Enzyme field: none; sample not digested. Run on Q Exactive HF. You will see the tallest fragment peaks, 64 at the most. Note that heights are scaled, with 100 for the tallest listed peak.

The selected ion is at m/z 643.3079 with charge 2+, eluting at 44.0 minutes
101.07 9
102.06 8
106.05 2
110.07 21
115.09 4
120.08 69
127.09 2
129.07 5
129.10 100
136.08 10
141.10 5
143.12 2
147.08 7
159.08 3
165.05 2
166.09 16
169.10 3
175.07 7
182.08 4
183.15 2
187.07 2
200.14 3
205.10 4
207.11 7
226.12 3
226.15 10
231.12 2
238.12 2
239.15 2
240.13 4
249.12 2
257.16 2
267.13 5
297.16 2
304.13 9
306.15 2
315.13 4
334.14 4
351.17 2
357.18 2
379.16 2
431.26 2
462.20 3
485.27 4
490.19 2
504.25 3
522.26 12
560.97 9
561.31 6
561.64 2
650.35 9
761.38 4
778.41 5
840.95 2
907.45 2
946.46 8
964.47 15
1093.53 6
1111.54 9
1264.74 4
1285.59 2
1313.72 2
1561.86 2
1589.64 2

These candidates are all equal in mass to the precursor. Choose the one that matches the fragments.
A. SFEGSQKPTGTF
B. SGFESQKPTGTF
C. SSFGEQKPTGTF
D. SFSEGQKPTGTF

Answer: C

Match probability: 0.99
Labelled peaks: y1 at 166.09, y2 at 267.13, y5 at 522.26, y6 at 650.35, y7 at 778.41, y8 at 907.45, y9 at 964.47, y10 at 1111.54, b2 at 175.07, b4 at 379.16, y2-H2O at 249.12, y3-H2O at 306.15, y5-H2O at 504.25, y7-NH3 at 761.38, y9-H2O at 946.46, y10-H2O at 1093.53, b3-H2O at 304.13, b5-H2O at 490.19, a2 at 147.08, a4 at 351.17, TG internal at 159.08, GE internal at 187.07, FG internal at 205.10, KP internal at 226.15, QK internal at 257.16, GEQ internal at 315.13, FGE internal at 334.14, PTGT internal at 357.18, FGEQ internal at 462.20, imm Q at 101.07, imm E at 102.06, imm F at 120.08